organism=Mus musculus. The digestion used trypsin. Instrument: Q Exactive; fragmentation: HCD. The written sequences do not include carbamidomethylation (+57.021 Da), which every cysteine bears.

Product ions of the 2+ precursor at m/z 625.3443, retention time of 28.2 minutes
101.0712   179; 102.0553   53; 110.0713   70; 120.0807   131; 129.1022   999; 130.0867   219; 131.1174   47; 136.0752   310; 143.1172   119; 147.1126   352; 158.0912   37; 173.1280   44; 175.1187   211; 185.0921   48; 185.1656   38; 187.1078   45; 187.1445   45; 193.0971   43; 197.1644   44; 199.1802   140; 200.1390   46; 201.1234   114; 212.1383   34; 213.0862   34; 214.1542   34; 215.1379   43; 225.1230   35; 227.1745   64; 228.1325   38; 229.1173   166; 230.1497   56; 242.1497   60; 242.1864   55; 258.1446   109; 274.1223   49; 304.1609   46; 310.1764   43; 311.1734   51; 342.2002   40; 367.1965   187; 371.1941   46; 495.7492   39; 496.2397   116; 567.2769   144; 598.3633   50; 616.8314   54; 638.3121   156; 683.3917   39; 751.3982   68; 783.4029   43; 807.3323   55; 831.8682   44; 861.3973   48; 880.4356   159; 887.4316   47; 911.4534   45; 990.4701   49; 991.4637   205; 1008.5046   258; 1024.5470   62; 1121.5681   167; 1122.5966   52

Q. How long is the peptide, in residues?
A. The peptide is 11 residues long.

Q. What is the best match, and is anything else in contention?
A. KLQELAAEGYK [0.99]

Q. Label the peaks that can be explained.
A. 147.1126 -> y1, 310.1764 -> y2, 367.1965 -> y3, 496.2397 -> y4, 567.2769 -> y5, 638.3121 -> y6, 751.3982 -> y7, 880.4356 -> y8, 1008.5046 -> y9, 242.1864 -> b2, 129.1022 -> y1-H2O, 130.0867 -> y1-NH3, 991.4637 -> y9-NH3, 495.7492 -> y9-H2O++, 616.8314 -> p-NH3++, 214.1542 -> int. LQ-CO, 242.1497 -> int. LQ, 371.1941 -> int. LQE, 101.0712 -> immonium Q, 102.0553 -> immonium E, 136.0752 -> immonium Y

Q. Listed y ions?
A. y1, y2, y3, y4, y5, y6, y7, y8 and y9.

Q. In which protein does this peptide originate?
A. Bifunctional polynucleotide phosphatase/kinase (Pnkp, Q9JLV6), residues 201 to 211.

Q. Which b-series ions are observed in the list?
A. b2.